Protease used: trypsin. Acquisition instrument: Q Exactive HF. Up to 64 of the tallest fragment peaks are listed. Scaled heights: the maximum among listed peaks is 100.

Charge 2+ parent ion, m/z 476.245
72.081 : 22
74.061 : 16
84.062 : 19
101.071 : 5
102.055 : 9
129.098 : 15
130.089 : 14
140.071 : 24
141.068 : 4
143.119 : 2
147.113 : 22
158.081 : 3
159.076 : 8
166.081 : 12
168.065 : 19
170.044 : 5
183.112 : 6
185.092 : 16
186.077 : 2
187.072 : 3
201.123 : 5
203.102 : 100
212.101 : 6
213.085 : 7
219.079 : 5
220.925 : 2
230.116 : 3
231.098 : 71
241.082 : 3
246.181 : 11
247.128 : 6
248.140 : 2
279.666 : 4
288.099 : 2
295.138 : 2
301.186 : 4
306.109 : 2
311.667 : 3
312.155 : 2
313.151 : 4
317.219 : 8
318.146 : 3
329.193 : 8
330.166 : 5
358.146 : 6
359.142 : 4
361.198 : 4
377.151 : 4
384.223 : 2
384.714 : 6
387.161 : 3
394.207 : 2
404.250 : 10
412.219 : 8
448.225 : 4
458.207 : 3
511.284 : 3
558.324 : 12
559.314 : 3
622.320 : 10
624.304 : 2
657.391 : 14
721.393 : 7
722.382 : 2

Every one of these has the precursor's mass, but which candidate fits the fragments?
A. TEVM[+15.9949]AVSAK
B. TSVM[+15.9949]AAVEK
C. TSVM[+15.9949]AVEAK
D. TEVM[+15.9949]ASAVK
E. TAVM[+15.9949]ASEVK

Option D, TEVM[+15.9949]ASAVK. Matched b and y fragment ions: 8 for A, 1 for B, 1 for C, 10 for D and 2 for E.

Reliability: secure
Peak assignments:
immonium V 72.08
a1 74.06
immonium E 102.06
y1 147.11
internal AS 159.08
a2 203.10
internal ASA-H2O 212.10
b2-H2O 213.09
internal M[+15.9949]A 219.08
internal ASA 230.12
b2 231.10
y2 246.18
y6-CH4SO²⁺ 279.67
y6²⁺ 311.67
b3-H2O 312.16
y3 317.22
internal VM[+15.9949]A 318.15
b3 330.17
y7²⁺ 361.20
internal M[+15.9949]ASA 377.15
y4 404.25
y6-CH4SO 558.32
y6 622.32
y7-CH4SO 657.39
y7 721.39